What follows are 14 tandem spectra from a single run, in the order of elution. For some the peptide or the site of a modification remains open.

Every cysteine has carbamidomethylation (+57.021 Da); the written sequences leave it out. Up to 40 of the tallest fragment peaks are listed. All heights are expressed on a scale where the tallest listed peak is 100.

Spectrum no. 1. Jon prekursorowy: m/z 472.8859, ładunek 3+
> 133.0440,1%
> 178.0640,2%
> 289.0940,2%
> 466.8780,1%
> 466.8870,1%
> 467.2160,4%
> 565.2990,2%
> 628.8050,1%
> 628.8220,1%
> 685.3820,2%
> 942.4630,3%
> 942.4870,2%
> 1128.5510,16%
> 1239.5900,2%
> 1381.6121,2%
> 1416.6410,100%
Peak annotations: 133.04 = a1; 289.09 = b2; 466.89 = precursor-H2O^3+; 467.22 = precursor-NH3^3+; 628.81 = y9^2+; 685.38 = y5; 942.49 = y7; 1128.55 = y8; 1239.59 = y9-NH3; 1416.64 = precursor
First choice: CQWQEQRPER
ID confidence: fairly high
Mods: only the fixed ones | Calculated monoisotopic mass: 1415.6364 Da | Residues the ladder does not order: Q4-E5, Q6-R10

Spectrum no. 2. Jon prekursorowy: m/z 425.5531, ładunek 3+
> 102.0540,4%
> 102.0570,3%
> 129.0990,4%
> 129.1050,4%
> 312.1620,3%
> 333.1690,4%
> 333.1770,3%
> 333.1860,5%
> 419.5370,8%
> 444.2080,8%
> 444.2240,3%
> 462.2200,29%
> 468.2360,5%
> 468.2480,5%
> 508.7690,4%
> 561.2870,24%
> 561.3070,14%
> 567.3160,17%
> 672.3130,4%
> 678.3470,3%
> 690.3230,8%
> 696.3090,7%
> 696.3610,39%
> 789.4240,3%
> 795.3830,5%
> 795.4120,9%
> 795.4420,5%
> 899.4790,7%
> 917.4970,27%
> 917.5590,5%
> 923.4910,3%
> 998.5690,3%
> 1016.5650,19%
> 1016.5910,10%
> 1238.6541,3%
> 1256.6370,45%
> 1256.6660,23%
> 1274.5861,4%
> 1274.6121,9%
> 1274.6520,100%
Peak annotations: 102.05 = a1; 333.18 = y3; 444.21 = y4-H2O; 462.22 = y4; 468.25 = b4-H2O; 561.29 = y5; 567.32 = b5-H2O; 672.31 = y6-H2O; 690.32 = y6; 696.36 = b6-H2O; 899.48 = y8-H2O; 917.50 = y8; 1016.57 = y9; 1274.65 = precursor
First choice: EEVKVEVEEGK
ID confidence: high
Mods: none | Calculated monoisotopic mass: 1273.6402 Da | Residues the ladder does not order: K4-V5, E9-K11

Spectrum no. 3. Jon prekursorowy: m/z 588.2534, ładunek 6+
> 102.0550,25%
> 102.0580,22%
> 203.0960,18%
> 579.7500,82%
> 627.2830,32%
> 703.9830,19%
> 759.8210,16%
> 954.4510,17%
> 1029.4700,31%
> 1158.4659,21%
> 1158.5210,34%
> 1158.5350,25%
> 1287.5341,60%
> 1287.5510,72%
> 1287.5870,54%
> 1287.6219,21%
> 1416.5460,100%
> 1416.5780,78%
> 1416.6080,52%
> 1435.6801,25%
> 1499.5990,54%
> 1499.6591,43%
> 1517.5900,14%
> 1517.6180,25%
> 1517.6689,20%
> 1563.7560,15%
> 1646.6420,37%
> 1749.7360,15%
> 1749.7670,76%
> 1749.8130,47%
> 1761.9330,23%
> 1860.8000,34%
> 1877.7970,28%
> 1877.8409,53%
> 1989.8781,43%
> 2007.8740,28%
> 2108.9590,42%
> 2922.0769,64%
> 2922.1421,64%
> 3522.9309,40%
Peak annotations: 102.06 = Imm-E; 579.75 = b9^2+; 954.45 = y7; 1029.47 = b8; 1158.52 = b9; 1287.55 = b10; 1416.58 = b11; 1435.68 = y11; 1499.60 = b12-H2O; 1517.62 = b12; 1749.77 = y14; 1860.80 = y15-H2O; 1989.88 = y16-H2O; 2007.87 = y16; 2108.96 = y17
First choice: REREEEAEEEETEEGEQEQSHNPFHFHR
ID confidence: fairly high
Mods: none | Calculated monoisotopic mass: 3523.4897 Da | Residues the ladder does not order: R1-E8, G15-Q17, E18-H21, N22-R28

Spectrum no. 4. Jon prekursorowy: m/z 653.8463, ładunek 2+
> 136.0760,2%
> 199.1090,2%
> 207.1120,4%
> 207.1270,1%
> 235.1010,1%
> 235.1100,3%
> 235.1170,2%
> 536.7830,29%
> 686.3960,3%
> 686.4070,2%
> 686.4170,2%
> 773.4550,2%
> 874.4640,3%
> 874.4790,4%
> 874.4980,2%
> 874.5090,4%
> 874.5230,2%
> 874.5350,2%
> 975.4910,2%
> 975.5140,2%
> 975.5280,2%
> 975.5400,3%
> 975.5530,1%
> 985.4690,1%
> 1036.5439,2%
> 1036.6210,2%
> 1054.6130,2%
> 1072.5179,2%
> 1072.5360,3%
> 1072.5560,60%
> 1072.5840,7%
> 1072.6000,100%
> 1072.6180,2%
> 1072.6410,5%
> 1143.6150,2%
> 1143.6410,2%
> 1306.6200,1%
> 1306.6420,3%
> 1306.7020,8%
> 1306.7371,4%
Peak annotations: 136.08 = Imm-Y; 207.11 = a2; 235.11 = b2; 686.41 = y6; 773.46 = y7; 874.48 = y8; 975.54 = y9; 1072.58 = y10; 1143.62 = y11
First choice: YAPTTSPISIEK
ID confidence: medium
Runners-up: YAPTTSPLSIEK [very low]
Leucine and isoleucine cannot be told apart here.

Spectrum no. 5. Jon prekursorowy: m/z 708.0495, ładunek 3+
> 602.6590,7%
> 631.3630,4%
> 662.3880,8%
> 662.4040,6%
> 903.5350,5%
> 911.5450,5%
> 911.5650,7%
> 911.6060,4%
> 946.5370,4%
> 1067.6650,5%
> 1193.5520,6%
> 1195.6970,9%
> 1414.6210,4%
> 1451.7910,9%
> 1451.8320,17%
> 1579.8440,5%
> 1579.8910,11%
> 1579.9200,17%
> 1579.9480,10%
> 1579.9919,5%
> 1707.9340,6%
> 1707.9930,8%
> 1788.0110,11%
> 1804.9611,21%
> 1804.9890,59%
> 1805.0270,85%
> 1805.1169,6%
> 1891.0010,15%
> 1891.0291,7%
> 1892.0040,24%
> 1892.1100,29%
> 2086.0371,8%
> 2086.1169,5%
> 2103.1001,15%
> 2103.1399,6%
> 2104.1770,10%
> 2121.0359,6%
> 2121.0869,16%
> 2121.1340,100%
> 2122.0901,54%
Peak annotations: 662.40 = y12^2+; 911.57 = y9; 946.54 = y17^2+; 1067.67 = y10; 1193.55 = b10-H2O; 1451.83 = y13; 1579.89 = y14; 1707.93 = y15; 1788.01 = y16-NH3; 1805.03 = y16
First choice: ETSPQQQQQRPGVIGTVLR
ID confidence: fairly high
Mods: none | Calculated monoisotopic mass: 2121.1291 Da | Residues the ladder does not order: E1-T2, P11-R19

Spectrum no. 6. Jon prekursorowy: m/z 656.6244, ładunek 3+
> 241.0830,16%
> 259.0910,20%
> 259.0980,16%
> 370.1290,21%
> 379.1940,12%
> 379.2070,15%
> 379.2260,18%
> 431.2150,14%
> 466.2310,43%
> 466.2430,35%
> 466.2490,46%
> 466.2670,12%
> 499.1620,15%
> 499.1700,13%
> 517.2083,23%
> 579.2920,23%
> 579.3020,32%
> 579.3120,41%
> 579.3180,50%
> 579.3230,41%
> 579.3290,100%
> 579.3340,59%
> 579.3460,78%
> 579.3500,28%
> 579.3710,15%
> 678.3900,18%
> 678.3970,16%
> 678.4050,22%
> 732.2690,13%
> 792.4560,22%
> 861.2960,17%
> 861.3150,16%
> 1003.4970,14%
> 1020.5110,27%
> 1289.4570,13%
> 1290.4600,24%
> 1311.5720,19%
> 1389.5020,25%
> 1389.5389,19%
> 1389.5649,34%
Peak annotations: 241.08 = b2-H2O; 259.09 = b2; 370.13 = b3-H2O; 379.21 = y3; 466.24 = y4; 499.17 = b4-H2O; 579.32 = y5; 678.39 = y6; 732.27 = b6; 861.32 = b7; 1003.50 = y10-NH3; 1020.51 = y10; 1290.46 = b12; 1389.54 = b13
First choice: EEEESQESGGNNVLSGFR
ID confidence: fairly high
Mods: none | Calculated monoisotopic mass: 1966.8504 Da | Residues the ladder does not order: E3-Q6, G9-N12, G16-R18

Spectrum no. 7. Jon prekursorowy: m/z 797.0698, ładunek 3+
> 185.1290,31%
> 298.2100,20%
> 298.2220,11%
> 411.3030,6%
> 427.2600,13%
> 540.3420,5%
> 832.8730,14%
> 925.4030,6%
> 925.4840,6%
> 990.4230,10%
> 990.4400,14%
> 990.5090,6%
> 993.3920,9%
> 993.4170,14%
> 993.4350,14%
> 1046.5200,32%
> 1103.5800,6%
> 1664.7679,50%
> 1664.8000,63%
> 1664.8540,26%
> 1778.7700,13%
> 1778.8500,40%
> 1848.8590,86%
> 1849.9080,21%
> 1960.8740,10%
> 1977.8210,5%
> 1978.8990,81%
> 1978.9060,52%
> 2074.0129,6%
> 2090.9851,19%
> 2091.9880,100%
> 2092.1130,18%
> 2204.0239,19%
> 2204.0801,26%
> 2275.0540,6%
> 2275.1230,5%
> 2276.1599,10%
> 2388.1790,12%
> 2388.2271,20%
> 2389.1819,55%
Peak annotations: 185.13 = b2; 298.21 = b3; 411.30 = b4; 427.26 = internal AILE; 540.34 = b5; 993.42 = y8; 1046.52 = y18^2+; 1664.80 = y14; 1778.85 = y15; 1960.87 = y17-H2O; 1978.91 = y17; 2074.01 = y18-H2O; 2091.99 = y18
First choice: IAILEANPNTFVLPHHCDAEK
ID confidence: fairly high
Mods: only the fixed ones | Calculated monoisotopic mass: 2388.1896 Da | Residues the ladder does not order: I1-A2, P8-L13, P14-K21

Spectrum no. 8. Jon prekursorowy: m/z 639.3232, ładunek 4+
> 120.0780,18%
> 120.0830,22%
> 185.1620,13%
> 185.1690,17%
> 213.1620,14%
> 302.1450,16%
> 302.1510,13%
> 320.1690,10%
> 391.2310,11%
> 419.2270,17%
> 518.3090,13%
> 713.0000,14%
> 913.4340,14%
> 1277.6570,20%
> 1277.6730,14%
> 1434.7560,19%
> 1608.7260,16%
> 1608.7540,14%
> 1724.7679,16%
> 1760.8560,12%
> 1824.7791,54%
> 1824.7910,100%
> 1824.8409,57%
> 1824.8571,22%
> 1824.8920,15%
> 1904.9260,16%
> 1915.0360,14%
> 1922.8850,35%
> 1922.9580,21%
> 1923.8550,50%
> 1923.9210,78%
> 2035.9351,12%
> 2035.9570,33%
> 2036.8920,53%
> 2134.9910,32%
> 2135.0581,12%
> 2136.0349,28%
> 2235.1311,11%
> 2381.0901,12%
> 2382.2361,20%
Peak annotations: 120.08 = Imm-F; 302.15 = b3-H2O; 391.23 = a4; 419.23 = b4; 1608.73 = y14; 1824.79 = y16; 1923.86 = y17; 2136.03 = y19; 2235.13 = y20
First choice: ATFVVLVTDGNGHVEM[Oxidation]VCPHLSR
ID confidence: low

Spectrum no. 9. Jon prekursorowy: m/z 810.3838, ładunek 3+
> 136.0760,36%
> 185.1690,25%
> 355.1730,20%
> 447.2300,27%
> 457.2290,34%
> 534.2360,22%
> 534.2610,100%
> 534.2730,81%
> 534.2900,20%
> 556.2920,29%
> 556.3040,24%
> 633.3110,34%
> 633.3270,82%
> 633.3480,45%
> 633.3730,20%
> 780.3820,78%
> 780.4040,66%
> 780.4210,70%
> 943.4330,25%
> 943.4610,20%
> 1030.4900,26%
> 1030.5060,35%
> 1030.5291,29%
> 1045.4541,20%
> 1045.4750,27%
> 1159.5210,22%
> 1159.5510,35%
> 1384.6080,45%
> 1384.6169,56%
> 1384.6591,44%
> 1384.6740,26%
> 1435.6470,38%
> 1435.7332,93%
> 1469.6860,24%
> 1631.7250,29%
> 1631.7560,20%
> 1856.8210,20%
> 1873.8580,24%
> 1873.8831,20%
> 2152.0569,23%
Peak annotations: 136.08 = Imm-Y; 447.23 = y4; 457.23 = b4; 534.26 = y5; 556.29 = b5; 633.33 = y6; 780.40 = y7; 943.46 = y8; 1030.49 = y9; 1045.48 = b9; 1159.55 = y10; 1384.66 = y12; 1631.73 = b14-H2O; 1856.82 = y16-NH3; 1873.86 = y16
First choice: LVDEVFNNNPQESYFVSGQSR
ID confidence: high
Mods: none | Calculated monoisotopic mass: 2428.1295 Da | Residues the ladder does not order: L1-E4, F6-N9, P10-Q11, G18-R21

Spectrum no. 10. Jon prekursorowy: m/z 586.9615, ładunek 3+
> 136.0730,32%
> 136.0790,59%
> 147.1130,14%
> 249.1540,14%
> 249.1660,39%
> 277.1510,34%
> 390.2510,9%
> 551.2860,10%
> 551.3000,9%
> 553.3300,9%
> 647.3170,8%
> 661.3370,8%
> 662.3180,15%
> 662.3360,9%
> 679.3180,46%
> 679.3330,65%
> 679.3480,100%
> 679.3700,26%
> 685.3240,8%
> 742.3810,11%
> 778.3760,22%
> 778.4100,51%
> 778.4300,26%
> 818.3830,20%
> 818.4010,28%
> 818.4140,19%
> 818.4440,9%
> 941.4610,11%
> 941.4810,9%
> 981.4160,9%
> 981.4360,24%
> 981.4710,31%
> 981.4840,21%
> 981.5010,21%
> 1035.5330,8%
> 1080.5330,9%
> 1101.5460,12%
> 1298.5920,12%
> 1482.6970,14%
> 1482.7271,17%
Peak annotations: 136.07 = Imm-Y; 147.11 = y1; 277.15 = b2; 551.29 = y4; 661.34 = y5-H2O; 662.32 = y5-NH3; 679.35 = y5; 685.32 = y12^2+; 778.41 = y6; 818.40 = b8; 941.48 = y7; 981.47 = b9; 1080.53 = b10; 1298.59 = y11; 1482.73 = y13
First choice: YLLAGEGNYVQQFEK
ID confidence: high
Mods: none | Calculated monoisotopic mass: 1757.8625 Da | Residues the ladder does not order: Y1-L2, G5-N8, Q12-E14

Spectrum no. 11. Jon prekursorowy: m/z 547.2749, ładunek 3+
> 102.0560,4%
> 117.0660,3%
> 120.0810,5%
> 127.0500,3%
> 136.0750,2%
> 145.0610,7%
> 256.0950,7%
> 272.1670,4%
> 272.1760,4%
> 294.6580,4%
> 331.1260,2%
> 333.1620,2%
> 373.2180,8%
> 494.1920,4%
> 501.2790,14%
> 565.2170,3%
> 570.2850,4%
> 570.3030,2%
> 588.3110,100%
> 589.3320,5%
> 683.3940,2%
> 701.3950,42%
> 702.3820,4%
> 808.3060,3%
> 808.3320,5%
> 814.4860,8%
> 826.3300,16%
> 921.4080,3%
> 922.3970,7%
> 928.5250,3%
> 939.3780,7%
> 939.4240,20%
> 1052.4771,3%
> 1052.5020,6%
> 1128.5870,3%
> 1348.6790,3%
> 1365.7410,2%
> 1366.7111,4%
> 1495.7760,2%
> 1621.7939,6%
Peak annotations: 102.06 = Imm-E; 117.07 = a2; 120.08 = Imm-F; 127.05 = b2-H2O; 136.08 = Imm-Y; 145.06 = b2; 256.10 = b3-H2O; 272.18 = y2; 294.66 = y5^2+; 331.13 = b4; 373.22 = y3; 494.19 = b5; 501.28 = y4; 565.22 = b6; 570.30 = y5-H2O; 588.31 = y5; 683.39 = y6-H2O; 701.40 = y6; 808.33 = b8-H2O; 814.49 = y7; 826.33 = b8; 921.41 = b9-H2O; 922.40 = b9-NH3; 928.53 = y8; 939.42 = b9; 1052.50 = b10; 1348.68 = y12-H2O; 1366.71 = y12; 1495.78 = y13
First choice: GSEGYAFNLLSQTPR
ID confidence: high
Mods: none | Calculated monoisotopic mass: 1638.8002 Da | Residues the ladder does not order: G1-S2, P14-R15

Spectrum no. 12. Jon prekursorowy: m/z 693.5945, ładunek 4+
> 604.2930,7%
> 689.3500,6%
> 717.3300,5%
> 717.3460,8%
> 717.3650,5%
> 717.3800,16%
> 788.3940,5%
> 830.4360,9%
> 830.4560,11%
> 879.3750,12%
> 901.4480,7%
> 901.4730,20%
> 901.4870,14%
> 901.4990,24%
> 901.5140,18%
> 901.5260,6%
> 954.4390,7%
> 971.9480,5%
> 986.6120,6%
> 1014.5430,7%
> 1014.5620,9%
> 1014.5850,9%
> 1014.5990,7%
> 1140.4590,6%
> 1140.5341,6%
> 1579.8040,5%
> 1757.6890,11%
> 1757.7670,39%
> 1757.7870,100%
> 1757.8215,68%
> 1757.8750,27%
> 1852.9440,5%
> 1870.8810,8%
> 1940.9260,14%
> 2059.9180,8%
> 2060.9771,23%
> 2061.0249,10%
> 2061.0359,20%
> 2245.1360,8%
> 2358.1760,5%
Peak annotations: 604.29 = b5; 689.35 = precursor-NH3^4+; 717.37 = b6; 830.46 = b7; 901.49 = b8; 1014.56 = b9; 1140.46 = y9; 1757.79 = y15; 1870.88 = y16
First choice: FRQGDIIALPQGVVHWSYNDGNER
ID confidence: fairly high
Mods: none | Calculated monoisotopic mass: 2770.3576 Da | Residues the ladder does not order: F1-D5, P10-H15, W16-R24

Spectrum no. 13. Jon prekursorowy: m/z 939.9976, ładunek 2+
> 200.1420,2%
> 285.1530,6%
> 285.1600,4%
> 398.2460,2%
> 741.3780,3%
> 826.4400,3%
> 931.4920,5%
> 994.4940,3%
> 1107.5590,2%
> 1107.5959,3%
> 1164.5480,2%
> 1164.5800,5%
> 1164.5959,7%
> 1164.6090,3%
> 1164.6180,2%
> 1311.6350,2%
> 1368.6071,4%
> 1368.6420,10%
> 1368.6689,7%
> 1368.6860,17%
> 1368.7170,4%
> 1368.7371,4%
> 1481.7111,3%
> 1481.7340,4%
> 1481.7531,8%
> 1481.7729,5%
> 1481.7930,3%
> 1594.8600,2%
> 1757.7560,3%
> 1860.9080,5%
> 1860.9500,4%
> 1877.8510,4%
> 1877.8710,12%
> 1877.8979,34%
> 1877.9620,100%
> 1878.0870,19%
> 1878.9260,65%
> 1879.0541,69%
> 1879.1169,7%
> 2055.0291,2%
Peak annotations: 200.14 = a2; 285.15 = b3; 398.25 = b4; 741.38 = y13^2+; 826.44 = y15^2+; 931.49 = precursor-NH3^2+; 1107.56 = y9; 1164.58 = y10; 1311.64 = y11; 1368.67 = y12; 1481.75 = y13; 1594.86 = y14
First choice: NLGLLGFGLYNGQDNKR
ID confidence: fairly high
Mods: none | Calculated monoisotopic mass: 1877.9748 Da | Residues the ladder does not order: N1-L2, L9-R17

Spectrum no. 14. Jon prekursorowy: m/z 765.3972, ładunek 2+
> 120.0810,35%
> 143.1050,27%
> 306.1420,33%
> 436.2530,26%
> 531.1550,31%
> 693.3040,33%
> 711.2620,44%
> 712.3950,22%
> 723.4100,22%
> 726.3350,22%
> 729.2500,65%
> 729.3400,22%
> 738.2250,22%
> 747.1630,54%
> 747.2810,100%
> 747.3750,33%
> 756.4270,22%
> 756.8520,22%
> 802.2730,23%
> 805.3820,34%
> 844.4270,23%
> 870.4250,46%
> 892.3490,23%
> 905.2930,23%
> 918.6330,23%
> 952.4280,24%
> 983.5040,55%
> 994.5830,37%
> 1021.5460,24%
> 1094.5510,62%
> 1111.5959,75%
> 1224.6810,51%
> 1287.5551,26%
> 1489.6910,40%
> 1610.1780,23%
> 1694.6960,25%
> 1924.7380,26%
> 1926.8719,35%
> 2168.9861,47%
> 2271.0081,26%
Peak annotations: 120.08 = Imm-F; 306.14 = b3; 870.43 = y7; 983.50 = y8; 1094.55 = y9-NH3; 1111.60 = y9; 1224.68 = y10
First choice: TGFLQLFDYIQGK
ID confidence: fairly high
Mods: none | Calculated monoisotopic mass: 1528.7926 Da | Residues the ladder does not order: T1-F3, F7-K13

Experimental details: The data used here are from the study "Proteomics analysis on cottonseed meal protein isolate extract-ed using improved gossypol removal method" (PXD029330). Derived from Gossypium hirsutum. The peptides come from proteins digested with trypsin. The measurements were made on TripleTOF 6600.